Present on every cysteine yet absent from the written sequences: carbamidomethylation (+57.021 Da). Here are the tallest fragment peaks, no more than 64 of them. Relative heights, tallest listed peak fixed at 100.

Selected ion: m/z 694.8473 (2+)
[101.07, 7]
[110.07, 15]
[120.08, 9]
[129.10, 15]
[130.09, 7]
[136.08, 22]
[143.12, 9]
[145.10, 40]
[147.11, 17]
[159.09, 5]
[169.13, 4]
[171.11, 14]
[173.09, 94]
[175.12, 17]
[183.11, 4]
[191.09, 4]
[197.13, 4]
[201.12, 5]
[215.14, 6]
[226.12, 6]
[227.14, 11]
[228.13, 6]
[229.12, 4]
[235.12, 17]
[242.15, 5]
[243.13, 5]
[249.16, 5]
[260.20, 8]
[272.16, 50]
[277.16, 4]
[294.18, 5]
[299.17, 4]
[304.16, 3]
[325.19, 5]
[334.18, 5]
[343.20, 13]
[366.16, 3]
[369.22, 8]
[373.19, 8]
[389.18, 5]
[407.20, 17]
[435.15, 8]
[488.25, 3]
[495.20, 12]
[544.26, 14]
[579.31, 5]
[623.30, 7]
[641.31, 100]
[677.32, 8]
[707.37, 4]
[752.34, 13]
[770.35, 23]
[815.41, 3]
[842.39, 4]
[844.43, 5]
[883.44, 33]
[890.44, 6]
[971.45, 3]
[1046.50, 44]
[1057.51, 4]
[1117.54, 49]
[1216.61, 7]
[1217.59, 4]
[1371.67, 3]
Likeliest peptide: TAVAYLEPHMEK - 99%
Calculated mass: 1387.6806 Da
Error: -0.4 ppm
Matched intensity: 79%
Bonds covered: 9 of 11
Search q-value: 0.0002
Protein's organism: Streptomyces rimosus
Measured neutral mass: 1387.680 Da
Stretches of unproven order: T1-A2, M10-E11
Peak labels: 147.11 y1, 407.20 y3, 544.26 y4, 641.31 y5, 770.35 y6, 883.44 y7, 1046.50 y8, 1117.54 y9, 1216.61 y10, 173.09 b2, 272.16 b3, 343.20 b4, 129.10 y1-H2O, 130.09 y1-NH3, 389.18 y3-H2O, 623.30 y5-H2O, 752.34 y6-H2O, 325.19 b4-H2O, 488.25 b5-H2O, 145.10 a2, 143.12 int. AV-CO, 171.11 int. AV, 215.14 int. LE-CO, 235.12 int. PH, 242.15 int. AVA, 243.13 int. LE, 249.16 int. YL-CO, 277.16 int. YL, 334.18 int. VAY, 366.16 int. PHM, 495.20 int. EPHM, 110.07 imm H, 136.08 imm Y

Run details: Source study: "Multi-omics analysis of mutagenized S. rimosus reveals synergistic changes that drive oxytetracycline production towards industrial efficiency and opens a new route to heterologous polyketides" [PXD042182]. The sample was taken from Streptomyces rimosus subsp. rimosus. Digestion protease: trypsin. Note that the instrument was Q Exactive HF. Where isotope peaks gave a fragment's charge, it was converted to its singly charged m/z.